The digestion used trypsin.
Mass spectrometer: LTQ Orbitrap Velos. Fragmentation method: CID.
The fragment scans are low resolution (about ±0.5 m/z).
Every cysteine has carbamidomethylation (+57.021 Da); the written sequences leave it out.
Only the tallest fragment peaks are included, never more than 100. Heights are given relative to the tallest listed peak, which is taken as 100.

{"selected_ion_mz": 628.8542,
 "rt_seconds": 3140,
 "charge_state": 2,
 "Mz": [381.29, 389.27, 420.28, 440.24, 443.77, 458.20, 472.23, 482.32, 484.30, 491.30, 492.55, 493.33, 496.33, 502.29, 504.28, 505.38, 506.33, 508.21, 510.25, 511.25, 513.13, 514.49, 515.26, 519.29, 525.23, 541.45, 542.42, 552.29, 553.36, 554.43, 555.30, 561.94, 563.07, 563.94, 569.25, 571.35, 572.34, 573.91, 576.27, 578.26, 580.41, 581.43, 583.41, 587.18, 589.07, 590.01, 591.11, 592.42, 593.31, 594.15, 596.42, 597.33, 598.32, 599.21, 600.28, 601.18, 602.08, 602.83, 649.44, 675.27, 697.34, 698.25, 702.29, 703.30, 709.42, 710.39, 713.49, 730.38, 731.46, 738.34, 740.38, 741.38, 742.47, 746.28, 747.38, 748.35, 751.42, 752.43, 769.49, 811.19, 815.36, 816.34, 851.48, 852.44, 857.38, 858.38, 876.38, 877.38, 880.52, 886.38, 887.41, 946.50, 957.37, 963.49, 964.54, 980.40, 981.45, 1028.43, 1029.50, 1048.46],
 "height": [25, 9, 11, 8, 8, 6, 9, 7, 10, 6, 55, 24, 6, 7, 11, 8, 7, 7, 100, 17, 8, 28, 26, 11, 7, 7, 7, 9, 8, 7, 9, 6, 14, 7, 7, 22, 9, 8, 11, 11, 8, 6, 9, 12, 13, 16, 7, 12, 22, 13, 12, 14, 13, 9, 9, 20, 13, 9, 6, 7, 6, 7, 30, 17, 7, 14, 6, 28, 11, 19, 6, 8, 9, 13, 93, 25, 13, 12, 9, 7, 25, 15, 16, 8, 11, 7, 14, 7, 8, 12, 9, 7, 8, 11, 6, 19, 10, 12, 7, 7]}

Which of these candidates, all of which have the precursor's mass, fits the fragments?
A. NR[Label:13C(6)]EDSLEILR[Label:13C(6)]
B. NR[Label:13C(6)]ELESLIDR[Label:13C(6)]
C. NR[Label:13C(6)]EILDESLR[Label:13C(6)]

(C)
Number of matched b and y ions: 6 for A, 5 for B and 11 for C.

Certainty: 99%
Matched peaks:
381.29	y3
510.25	y4
738.34	y6
851.48	y7
980.40	y8
519.29	b4
747.38	b6
876.38	b7
963.49	b8
502.29	b4-NH3
730.38	b6-NH3
946.50	b8-NH3
491.30	a4
511.25	y4 M+1
731.46	b6-NH3 M+1
748.35	b6 M+1
852.44	y7 M+1
877.38	b7 M+1
964.54	b8 M+1
981.45	y8 M+1